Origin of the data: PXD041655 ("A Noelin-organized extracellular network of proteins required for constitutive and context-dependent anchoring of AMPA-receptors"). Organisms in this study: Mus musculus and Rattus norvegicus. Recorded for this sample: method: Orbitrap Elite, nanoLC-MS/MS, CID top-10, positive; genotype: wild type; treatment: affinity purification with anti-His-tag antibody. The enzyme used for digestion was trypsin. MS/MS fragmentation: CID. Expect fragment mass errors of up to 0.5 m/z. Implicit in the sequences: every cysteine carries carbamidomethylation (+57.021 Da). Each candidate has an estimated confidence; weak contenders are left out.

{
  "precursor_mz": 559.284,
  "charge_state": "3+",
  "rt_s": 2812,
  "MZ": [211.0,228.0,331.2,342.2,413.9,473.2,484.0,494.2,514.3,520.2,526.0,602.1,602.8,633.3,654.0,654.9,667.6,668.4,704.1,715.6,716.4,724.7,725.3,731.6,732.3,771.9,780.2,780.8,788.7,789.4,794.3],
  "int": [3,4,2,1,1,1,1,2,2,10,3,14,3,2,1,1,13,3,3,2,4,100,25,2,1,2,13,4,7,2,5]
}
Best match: VQNMSQ(+0.98)SIEVLDRR, 70%; alternatively VQN(+0.98)MSQSIEVLDRR, 15%
The fragments leave the site open.
Observed mass: 1674.830 Da
Matched peaks, assuming the first:
y12(2+) 724.7
y10(2+) 602.1
y13-18(2+) 780.2
y11(2+) 667.6
b2 228.0
b2-17 211.0
y2 331.2